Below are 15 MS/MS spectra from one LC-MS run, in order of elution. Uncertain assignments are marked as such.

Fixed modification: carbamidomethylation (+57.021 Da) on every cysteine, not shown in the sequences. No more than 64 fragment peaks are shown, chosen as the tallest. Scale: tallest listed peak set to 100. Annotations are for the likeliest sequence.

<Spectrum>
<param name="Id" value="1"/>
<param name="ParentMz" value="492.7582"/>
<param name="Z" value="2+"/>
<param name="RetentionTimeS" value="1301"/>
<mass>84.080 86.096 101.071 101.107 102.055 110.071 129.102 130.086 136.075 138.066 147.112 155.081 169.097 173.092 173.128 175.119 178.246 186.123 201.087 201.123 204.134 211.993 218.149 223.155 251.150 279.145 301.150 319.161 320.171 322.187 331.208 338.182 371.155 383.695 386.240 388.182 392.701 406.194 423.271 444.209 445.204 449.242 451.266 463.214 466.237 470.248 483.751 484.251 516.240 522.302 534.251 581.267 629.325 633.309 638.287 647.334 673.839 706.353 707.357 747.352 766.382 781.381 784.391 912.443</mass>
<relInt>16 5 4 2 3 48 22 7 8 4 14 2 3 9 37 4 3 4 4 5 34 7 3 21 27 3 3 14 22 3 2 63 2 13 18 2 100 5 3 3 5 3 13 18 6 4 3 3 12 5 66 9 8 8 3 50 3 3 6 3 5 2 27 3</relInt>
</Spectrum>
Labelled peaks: no assignments
Suggested sequence: no peptide assigned

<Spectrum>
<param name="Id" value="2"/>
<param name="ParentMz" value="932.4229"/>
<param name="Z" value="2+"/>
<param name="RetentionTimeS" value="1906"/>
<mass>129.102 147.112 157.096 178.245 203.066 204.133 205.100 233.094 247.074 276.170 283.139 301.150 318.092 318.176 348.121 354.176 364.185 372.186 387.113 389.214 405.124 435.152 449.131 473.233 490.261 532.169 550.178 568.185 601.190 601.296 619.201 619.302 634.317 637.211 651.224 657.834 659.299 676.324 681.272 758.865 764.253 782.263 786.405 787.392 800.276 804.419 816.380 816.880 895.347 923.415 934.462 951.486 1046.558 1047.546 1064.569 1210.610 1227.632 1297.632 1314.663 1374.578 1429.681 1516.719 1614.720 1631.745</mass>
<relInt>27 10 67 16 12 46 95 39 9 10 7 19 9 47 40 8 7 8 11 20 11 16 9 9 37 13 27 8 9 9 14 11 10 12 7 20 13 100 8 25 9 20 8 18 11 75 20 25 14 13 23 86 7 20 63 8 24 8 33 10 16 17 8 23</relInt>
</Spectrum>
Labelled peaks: 147.112 = y(1)+, 204.133 = y(2)+, 318.176 = y(3)+, 389.214 = y(4)+, 490.261 = y(5)+, 619.302 = y(6)+, 676.324 = y(7)+, 804.419 = y(8)+, 951.486 = y(9)+, 1064.569 = y(10)+, 1227.632 = y(11)+, 1314.663 = y(12)+, 657.834 = y(12)++, 1429.681 = y(13)+, 1516.719 = y(14)+, 758.865 = y(14)++, 1631.745 = y(15)+, 816.380 = y(15)++, 233.094 = b(2)+, 348.121 = b(3)+, 435.152 = b(4)+, 550.178 = b(5)+, 637.211 = b(6)+, 800.276 = b(7)+, 1374.578 = b(12)+, 129.102 = y(1)-H2O+, 301.150 = y(3)-NH3+, 372.186 = y(4)-NH3+, 473.233 = y(5)-NH3+, 601.296 = y(6)-H2O+, 659.299 = y(7)-NH3+, 786.405 = y(8)-H2O+, 787.392 = y(8)-NH3+, 934.462 = y(9)-NH3+, 1046.558 = y(10)-H2O+, 1047.546 = y(10)-NH3+, 1210.610 = y(11)-NH3+, 1297.632 = y(12)-NH3+, 1614.720 = y(15)-NH3+, 532.169 = b(5)-H2O+, 619.201 = b(6)-H2O+, 782.263 = b(7)-H2O+, 895.347 = b(8)-H2O+, 205.100 = a(2)+, 923.415 = prec-H2O++, 203.066 = int. DS, 247.074 = int. MD, 276.170 = int. FK, 318.092 = int. DSD, 364.185 = int. SYL, 405.124 = int. DSDS, 449.131 = int. MDSD, 816.880 = y(15)++ M+1
Suggested sequence: TMDSDSYLFKGETANGK
Confidence: confident

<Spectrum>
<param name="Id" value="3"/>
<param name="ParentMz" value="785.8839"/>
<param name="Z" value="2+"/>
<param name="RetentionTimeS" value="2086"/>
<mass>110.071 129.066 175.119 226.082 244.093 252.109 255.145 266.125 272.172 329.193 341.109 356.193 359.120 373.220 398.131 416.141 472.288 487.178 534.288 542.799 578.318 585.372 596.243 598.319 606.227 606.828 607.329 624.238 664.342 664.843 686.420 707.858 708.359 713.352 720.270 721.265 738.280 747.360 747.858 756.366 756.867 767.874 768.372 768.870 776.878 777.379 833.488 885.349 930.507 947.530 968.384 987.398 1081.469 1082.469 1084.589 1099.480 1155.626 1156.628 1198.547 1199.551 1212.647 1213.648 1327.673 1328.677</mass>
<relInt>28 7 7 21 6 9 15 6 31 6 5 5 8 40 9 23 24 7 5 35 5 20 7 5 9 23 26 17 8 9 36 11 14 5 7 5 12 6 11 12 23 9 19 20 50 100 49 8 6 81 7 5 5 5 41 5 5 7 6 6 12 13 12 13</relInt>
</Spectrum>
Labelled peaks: no assignments
Suggested sequence: unassigned

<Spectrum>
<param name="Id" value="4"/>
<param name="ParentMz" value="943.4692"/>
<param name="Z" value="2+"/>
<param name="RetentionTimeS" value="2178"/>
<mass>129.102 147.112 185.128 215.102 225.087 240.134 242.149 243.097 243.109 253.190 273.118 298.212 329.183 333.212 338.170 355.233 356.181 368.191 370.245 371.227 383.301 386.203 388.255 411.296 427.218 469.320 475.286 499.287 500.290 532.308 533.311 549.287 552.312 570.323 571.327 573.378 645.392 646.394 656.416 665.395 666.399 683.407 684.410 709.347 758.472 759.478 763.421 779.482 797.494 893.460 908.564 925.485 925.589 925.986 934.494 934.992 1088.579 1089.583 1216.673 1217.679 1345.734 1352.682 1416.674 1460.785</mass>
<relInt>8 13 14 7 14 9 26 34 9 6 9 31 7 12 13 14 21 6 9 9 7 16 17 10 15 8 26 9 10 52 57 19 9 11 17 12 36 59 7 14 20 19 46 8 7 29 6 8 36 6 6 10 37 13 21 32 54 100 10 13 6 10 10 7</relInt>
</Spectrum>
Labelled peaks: no assignments
Suggested sequence: unknown

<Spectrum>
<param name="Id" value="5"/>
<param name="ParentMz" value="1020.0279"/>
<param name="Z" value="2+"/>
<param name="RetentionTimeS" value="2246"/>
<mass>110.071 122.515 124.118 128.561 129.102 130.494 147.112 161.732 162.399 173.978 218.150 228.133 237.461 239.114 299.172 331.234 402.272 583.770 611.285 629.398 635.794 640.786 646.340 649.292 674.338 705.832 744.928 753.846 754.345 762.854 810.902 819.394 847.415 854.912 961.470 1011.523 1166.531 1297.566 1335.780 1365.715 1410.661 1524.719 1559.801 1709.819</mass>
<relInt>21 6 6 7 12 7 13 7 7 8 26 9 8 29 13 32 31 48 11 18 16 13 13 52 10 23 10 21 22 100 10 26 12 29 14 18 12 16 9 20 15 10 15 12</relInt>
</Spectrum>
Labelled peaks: 147.112 = y(1)+, 218.150 = y(2)+, 331.234 = y(3)+, 402.272 = y(4)+, 629.398 = y(6)+, 1365.715 = y(13)+, 1559.801 = y(15)+, 239.114 = b(2)+, 674.338 = b(6)+, 1166.531 = b(11)+, 583.770 = b(11)++, 1297.566 = b(12)+, 649.292 = b(12)++, 1410.661 = b(13)+, 705.832 = b(13)++, 762.854 = b(14)++, 819.394 = b(15)++, 854.912 = b(16)++, 129.102 = y(1)-H2O+, 646.340 = y(12)-NH3++, 753.846 = b(14)-H2O++, 754.345 = b(14)-NH3++, 1011.523 = prec-NH3++, 228.133 = int. IN, 299.172 = int. LQG, 110.071 = immonium H
Suggested sequence: HTLQGHGSSFNMINIALAK
Confidence: confident

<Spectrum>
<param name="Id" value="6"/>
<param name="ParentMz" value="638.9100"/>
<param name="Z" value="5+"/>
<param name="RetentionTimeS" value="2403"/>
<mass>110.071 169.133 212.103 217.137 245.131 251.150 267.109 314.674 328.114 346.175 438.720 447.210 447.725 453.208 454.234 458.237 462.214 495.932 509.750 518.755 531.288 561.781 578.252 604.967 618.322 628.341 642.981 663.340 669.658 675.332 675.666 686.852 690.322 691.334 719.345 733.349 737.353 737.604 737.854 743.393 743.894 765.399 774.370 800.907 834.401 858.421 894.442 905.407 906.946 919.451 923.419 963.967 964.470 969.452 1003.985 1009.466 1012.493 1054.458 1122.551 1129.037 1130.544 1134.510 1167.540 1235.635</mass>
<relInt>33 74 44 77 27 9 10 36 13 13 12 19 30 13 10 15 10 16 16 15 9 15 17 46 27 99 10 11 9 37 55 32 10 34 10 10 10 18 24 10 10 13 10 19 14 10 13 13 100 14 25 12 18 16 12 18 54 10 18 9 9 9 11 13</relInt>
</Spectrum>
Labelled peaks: 531.288 = y(4)+, 628.341 = y(5)+, 314.674 = y(5)++, 765.399 = y(6)+, 894.442 = y(7)+, 447.725 = y(7)++, 1009.466 = y(8)+, 1122.551 = y(9)+, 561.781 = y(9)++, 1235.635 = y(10)+, 618.322 = y(10)++, 686.852 = y(11)++, 458.237 = y(11)+++, 743.393 = y(12)++, 495.932 = y(12)+++, 800.907 = y(13)++, 858.421 = y(14)++, 906.946 = y(15)++, 604.967 = y(15)+++, 963.967 = y(16)++, 642.981 = y(16)+++, 1012.493 = y(17)++, 675.332 = y(17)+++, 245.131 = b(2)+, 691.334 = b(6)+, 518.755 = b(9)++, 1167.540 = b(10)+, 690.322 = b(18)+++, 438.720 = y(7)-H2O++, 1003.985 = y(17)-NH3++, 509.750 = b(9)-H2O++, 217.137 = a(2)+, 663.340 = a(6)+, 212.103 = int. PN, 251.150 = int. LH, 267.109 = int. EH, 328.114 = int. PDD, 346.175 = int. PFT, 447.210 = int. ATHH, 578.252 = int. PDDLH, 110.071 = immonium H, 675.666 = y(17)+++ M+1, 743.894 = y(12)++ M+1, 964.470 = y(16)++ M+1
Suggested sequence: LMATHHPFTMPNPDDLHLLDEHPEQVR
Confidence: confident

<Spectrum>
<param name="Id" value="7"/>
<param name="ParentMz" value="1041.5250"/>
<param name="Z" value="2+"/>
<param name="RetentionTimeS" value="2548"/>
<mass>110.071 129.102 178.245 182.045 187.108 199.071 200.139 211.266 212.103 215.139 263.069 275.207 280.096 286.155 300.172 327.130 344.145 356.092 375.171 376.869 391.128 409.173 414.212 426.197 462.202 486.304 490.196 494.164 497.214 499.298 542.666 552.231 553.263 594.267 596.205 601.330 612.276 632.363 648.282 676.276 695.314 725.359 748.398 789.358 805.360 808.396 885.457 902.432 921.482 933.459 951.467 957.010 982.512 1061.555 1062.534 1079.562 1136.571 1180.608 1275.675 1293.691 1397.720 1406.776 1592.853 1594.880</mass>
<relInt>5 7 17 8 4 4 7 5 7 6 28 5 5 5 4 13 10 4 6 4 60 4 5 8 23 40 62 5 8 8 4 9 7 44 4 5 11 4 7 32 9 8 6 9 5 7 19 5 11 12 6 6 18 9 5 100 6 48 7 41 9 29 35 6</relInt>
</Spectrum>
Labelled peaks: 275.207 = y(2)+, 486.304 = y(4)+, 601.330 = y(5)+, 748.398 = y(6)+, 885.457 = y(7)+, 982.512 = y(8)+, 1079.562 = y(9)+, 1180.608 = y(10)+, 1293.691 = y(11)+, 1406.776 = y(12)+, 1592.853 = y(13)+, 263.069 = b(2)+, 391.128 = b(3)+, 490.196 = b(4)+, 676.276 = b(5)+, 789.358 = b(6)+, 129.102 = y(1)-H2O+, 1061.555 = y(9)-H2O+, 1062.534 = y(9)-NH3+, 1275.675 = y(11)-H2O+, 199.071 = b(2)-CH4SO+, 327.130 = b(3)-CH4SO+, 426.197 = b(4)-CH4SO+, 612.276 = b(5)-CH4SO+, 725.359 = b(6)-CH4SO+, 462.202 = a(4)+, 648.282 = a(5)+, 212.103 = int. PN, 215.139 = int. IT, 286.155 = int. VW, 300.172 = int. WI, 375.171 = int. M[+15.9949]QV, 414.212 = int. QVW, 497.214 = int. PHFD, 594.267 = int. PPHFD, 110.071 = immonium H
Suggested sequence: DM[+15.9949]QVWIITPPHFDPNKK
Confidence: confident

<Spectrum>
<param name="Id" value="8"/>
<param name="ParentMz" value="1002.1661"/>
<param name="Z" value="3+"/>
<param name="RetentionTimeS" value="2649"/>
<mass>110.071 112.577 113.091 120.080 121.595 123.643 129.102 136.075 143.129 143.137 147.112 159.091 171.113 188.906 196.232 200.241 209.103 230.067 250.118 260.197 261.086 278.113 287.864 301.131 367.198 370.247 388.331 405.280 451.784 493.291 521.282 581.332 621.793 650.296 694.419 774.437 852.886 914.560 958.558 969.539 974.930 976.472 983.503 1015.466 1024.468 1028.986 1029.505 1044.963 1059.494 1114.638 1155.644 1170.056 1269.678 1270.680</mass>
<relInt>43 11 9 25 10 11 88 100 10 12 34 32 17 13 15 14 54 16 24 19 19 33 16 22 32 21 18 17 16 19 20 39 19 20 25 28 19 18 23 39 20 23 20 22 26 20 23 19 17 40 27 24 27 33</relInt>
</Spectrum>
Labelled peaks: 147.112 = y(1)+, 367.198 = y(3)+, 581.332 = y(5)+, 694.419 = y(6)+, 969.539 = y(8)+, 1155.644 = y(10)+, 1269.678 = y(11)+, 1028.986 = y(18)++, 278.113 = b(2)+, 129.102 = y(1)-H2O+, 261.086 = b(2)-NH3+, 250.118 = a(2)+, 120.080 = immonium F, 136.075 = immonium Y, 159.091 = immonium W, 1270.680 = y(11)+ M+1
Suggested sequence: YNWGVSKIADDDDQKNSVFQITLGYK
Confidence: probable

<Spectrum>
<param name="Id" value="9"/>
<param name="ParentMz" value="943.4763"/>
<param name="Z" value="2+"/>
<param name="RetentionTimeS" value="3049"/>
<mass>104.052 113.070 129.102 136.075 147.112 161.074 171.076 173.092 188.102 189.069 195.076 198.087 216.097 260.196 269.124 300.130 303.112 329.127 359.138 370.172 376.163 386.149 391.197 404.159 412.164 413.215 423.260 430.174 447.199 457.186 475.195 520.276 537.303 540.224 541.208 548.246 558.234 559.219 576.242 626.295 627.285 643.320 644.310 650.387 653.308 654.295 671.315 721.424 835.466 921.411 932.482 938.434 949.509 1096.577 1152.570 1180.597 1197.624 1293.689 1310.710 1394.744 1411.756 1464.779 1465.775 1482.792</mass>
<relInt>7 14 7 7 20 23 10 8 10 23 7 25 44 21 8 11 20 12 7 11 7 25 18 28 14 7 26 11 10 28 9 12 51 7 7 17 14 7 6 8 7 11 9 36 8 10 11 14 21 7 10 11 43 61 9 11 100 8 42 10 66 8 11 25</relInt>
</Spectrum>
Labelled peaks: 147.112 = y(1)+, 260.196 = y(2)+, 423.260 = y(3)+, 537.303 = y(4)+, 650.387 = y(5)+, 721.424 = y(6)+, 835.466 = y(7)+, 949.509 = y(8)+, 1096.577 = y(9)+, 1197.624 = y(10)+, 1310.710 = y(11)+, 1411.756 = y(12)+, 1482.792 = y(13)+, 189.069 = b(2)+, 303.112 = b(3)+, 404.159 = b(4)+, 475.195 = b(5)+, 576.242 = b(6)+, 129.102 = y(1)-H2O+, 520.276 = y(4)-NH3+, 932.482 = y(8)-NH3+, 1180.597 = y(10)-NH3+, 1293.689 = y(11)-NH3+, 1464.779 = y(13)-H2O+, 1465.775 = y(13)-NH3+, 386.149 = b(4)-H2O+, 457.186 = b(5)-H2O+, 558.234 = b(6)-H2O+, 559.219 = b(6)-NH3+, 671.315 = b(7)-H2O+, 161.074 = a(2)+, 376.163 = a(4)+, 447.199 = a(5)+, 548.246 = a(6)+, 173.092 = int. TA, 188.102 = int. NT-CO, 198.087 = int. NT-H2O, 216.097 = int. NT, 300.130 = int. NNA, 391.197 = int. LNY, 413.215 = int. NNAL, 104.052 = immonium M, 136.075 = immonium Y
Suggested sequence: GMNTATLTFNNALNYLK
Confidence: confident

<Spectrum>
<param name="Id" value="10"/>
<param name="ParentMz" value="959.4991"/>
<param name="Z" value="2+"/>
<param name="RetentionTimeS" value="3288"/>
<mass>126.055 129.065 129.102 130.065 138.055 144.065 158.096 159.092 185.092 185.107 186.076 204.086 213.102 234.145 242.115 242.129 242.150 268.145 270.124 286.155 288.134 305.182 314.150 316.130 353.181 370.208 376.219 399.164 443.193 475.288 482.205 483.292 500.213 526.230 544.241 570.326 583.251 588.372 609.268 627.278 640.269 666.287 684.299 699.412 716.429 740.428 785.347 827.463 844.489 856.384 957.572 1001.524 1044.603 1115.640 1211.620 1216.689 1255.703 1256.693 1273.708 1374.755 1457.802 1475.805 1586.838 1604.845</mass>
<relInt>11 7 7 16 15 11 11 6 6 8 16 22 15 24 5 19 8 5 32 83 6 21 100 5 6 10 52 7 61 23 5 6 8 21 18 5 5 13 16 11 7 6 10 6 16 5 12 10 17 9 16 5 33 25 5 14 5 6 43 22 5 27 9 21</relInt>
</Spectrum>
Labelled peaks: no assignments
Suggested sequence: not identified

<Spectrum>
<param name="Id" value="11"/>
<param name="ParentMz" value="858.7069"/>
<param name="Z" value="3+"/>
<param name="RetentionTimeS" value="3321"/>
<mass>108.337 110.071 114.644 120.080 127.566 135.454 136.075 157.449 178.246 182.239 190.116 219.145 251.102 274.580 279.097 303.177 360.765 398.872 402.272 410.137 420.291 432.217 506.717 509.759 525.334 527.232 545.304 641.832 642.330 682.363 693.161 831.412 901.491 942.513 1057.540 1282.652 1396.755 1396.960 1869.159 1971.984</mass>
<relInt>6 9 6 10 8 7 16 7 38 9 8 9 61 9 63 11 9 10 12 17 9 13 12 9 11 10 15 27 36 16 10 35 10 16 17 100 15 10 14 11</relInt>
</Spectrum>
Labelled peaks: 303.177 = y(2)+, 432.217 = y(3)+, 545.304 = y(4)+, 682.363 = y(5)+, 942.513 = y(7)+, 1057.540 = y(8)+, 1282.652 = y(10)+, 641.832 = y(10)++, 279.097 = b(2)+, 410.137 = b(3)+, 251.102 = a(2)+, 110.071 = immonium H, 120.080 = immonium F, 136.075 = immonium Y, 642.330 = y(10)++ M+1
Suggested sequence: DYMMMDNDYLPQDFLHLEQR
Confidence: probable

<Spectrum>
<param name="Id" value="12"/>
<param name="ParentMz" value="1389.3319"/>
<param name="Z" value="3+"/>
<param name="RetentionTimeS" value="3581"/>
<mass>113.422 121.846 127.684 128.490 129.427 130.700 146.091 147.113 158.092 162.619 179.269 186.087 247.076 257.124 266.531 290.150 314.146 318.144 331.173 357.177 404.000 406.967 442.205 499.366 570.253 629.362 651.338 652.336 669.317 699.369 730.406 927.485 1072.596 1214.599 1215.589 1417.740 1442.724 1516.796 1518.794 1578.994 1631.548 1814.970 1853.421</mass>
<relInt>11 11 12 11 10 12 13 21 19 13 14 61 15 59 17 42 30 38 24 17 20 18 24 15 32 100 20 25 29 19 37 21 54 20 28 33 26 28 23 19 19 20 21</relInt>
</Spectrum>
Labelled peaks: 147.113 = y(1)+, 629.362 = y(5)+, 730.406 = y(6)+, 1072.596 = y(9)+, 1417.740 = y(12)+, 1516.796 = y(13)+, 1814.970 = y(16)+, 186.087 = b(2)+, 257.124 = b(3)+, 314.146 = b(4)+, 442.205 = b(5)+, 158.092 = a(2)+, 247.076 = int. DM, 357.177 = int. NEL, 570.253 = int. PTGEGQ
Suggested sequence: NAAGQPTGEGQVFMNYDNTNELGQIVDMVTQLTPEQKK
Confidence: probable

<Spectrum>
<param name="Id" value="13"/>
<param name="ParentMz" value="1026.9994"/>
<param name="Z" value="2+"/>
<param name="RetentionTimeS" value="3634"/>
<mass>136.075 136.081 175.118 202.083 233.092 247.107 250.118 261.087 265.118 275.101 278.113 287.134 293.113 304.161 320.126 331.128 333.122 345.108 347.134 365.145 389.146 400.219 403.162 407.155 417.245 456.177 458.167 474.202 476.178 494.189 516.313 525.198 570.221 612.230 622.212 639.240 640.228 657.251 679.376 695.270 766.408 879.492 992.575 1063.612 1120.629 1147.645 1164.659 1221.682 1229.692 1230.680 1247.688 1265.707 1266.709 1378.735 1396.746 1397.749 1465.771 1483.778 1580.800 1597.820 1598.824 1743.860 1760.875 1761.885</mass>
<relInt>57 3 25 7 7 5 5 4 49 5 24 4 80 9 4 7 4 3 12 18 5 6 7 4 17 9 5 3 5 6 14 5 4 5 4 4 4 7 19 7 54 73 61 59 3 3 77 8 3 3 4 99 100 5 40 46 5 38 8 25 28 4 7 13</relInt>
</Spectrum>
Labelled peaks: 175.118 = y(1)+, 304.161 = y(2)+, 417.245 = y(3)+, 516.313 = y(4)+, 679.376 = y(5)+, 766.408 = y(6)+, 879.492 = y(7)+, 992.575 = y(8)+, 1063.612 = y(9)+, 1164.659 = y(10)+, 1265.707 = y(11)+, 1396.746 = y(12)+, 1483.778 = y(13)+, 1597.820 = y(14)+, 1760.875 = y(15)+, 293.113 = b(2)+, 456.177 = b(3)+, 570.221 = b(4)+, 657.251 = b(5)+, 287.134 = y(2)-NH3+, 400.219 = y(3)-NH3+, 1247.688 = y(11)-H2O+, 1378.735 = y(12)-H2O+, 1465.771 = y(13)-H2O+, 1580.800 = y(14)-NH3+, 1743.860 = y(15)-NH3+, 275.101 = b(2)-H2O+, 639.240 = b(5)-H2O+, 640.228 = b(5)-NH3+, 265.118 = a(2)+, 202.083 = int. NS, 250.118 = int. YN-CO, 278.113 = int. YN, 320.126 = int. SMT, 333.122 = int. NSM, 347.134 = int. YNS-H2O, 365.145 = int. YNS, 389.146 = int. EYN-H2O, 407.155 = int. EYN, 494.189 = int. EYNS, 136.075 = immonium Y, 1266.709 = y(11)+ M+1, 1397.749 = y(12)+ M+1, 1598.824 = y(14)+ M+1, 1761.885 = y(15)+ M+1
Suggested sequence: YEYNSMTTAILSYVLER
Confidence: confident

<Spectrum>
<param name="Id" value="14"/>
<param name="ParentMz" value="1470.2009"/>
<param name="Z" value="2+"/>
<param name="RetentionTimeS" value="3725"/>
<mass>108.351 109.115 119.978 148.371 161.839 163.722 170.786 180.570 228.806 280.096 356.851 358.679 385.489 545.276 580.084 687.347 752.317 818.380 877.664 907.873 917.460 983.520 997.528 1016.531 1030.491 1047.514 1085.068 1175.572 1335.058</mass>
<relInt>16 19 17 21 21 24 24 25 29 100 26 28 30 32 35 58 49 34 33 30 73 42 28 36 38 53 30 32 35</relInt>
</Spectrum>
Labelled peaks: 280.096 = y(2)+, 752.317 = y(7)+, 1047.514 = y(10)+, 1175.572 = y(11)+, 687.347 = b(7)+, 818.380 = b(8)+, 917.460 = b(9)+, 1016.531 = b(10)+, 983.520 = y(10)-CH4SO+, 1030.491 = y(10)-NH3+
Suggested sequence: AAMVSNLMVVLCSESATQPVVNSGTLNM[+15.9949]
Confidence: probable

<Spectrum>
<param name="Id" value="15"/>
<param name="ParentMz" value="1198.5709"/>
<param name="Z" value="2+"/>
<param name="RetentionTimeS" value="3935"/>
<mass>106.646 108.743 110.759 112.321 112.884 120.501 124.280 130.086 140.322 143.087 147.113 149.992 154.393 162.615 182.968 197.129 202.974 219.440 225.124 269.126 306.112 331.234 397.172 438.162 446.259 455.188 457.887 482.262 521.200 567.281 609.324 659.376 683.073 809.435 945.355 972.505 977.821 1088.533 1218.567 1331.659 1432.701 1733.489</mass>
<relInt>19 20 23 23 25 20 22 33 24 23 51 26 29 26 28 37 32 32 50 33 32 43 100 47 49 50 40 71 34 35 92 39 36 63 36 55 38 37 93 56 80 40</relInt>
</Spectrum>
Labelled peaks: 147.113 = y(1)+, 331.234 = y(3)+, 446.259 = y(4)+, 609.324 = y(5)+, 809.435 = y(7)+, 972.505 = y(8)+, 1218.567 = y(10)+, 1331.659 = y(11)+, 1432.701 = y(12)+, 225.124 = b(2)+, 397.172 = b(4)+, 567.281 = b(6)+, 130.086 = y(1)-NH3+, 197.129 = a(2)+, 269.126 = int. GPN
Suggested sequence: [-17.0265]-QLDGLGPNGETIMDYSIYDAIK
Confidence: confident

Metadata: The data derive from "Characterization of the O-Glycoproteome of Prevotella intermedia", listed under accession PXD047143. The sample is from Prevotella intermedia ATCC 25611 = DSM 20706. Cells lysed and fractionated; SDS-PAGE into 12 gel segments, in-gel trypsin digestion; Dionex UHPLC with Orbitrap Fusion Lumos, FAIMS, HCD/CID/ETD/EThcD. Sample details: strain: ATCC 25611. Digestion of the proteins employed trypsin. Recorded on Orbitrap Fusion Lumos.